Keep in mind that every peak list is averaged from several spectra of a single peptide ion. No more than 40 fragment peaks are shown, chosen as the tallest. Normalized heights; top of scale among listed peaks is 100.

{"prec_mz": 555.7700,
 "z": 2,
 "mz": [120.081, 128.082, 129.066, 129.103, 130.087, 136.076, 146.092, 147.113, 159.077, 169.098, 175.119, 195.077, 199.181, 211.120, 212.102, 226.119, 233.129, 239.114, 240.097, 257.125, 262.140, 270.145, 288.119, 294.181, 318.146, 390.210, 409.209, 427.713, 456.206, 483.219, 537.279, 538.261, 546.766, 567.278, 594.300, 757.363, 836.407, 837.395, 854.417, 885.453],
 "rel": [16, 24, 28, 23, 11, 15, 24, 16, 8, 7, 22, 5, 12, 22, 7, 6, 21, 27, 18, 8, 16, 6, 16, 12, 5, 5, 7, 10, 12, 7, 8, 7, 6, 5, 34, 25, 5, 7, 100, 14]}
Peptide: QQPYGFNTR, 99%
Modified residues: none; Intensity explained: 50%; Bonds covered: 6 of 8; From protein: Peroxiredoxin OsmC (osmC, P0C0L2); Species: Escherichia coli; Order not shown by the fragments: N7-T8
Peaks accounted for:
120.081,F immonium
136.076,Y immonium
175.119,y1
226.119,int(QP)
239.114,b2-H2O
240.097,b2-NH3
257.125,b2
318.146,int(PYG)
390.210,y3
427.713,y7 2+
537.279,y4
546.766,prec-H2O 2+
594.300,y5
757.363,y6
836.407,y7-H2O
837.395,y7-NH3
854.417,y7

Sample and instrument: The sample originates from Escherichia coli. The peptide ions were fragmented by HCD.